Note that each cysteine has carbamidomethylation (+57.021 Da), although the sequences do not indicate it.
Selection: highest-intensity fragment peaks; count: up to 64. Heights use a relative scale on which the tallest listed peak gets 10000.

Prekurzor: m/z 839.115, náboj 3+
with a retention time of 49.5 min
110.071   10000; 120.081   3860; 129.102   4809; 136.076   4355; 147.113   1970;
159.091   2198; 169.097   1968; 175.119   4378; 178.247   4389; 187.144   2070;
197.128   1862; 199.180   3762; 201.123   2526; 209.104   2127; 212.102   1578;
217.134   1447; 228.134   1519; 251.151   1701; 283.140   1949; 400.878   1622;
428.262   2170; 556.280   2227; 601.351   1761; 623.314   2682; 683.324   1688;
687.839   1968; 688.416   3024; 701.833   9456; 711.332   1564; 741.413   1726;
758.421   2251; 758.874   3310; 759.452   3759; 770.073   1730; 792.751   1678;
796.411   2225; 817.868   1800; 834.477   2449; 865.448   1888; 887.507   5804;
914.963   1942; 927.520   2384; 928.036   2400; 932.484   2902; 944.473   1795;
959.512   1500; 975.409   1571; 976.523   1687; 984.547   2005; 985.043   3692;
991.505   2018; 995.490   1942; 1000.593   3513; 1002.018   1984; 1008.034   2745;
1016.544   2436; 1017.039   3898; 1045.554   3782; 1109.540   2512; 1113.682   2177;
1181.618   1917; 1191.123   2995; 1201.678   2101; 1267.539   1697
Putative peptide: LIDRETHSTGYELIQAFLGPVR (90%)
Formula: C113H179N31O34
Calculated mass: 2514.3231 Da
Share of listed intensity explained: 34%
Precursor neutral mass: 2514.323 Da
Order taken from the database: L1-H7, S8-E12, F17-L18, G19-V21
Annotated peaks:
175.12: y(1)
428.26: y(4)
688.42: y(6)
759.45: y(7)
887.51: y(8)
1000.59: y(9)
1113.68: y(10)
865.45: b(7)
701.83: b(12)^2
199.18: a(2)
110.07: immonium H
120.08: immonium F
136.08: immonium Y

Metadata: Taxon: Prevotella intermedia ATCC 25611 = DSM 20706. Conditions of this sample: strain: ATCC 25611. Cleavage enzyme: trypsin. Mass spectrometer: Orbitrap Fusion Lumos.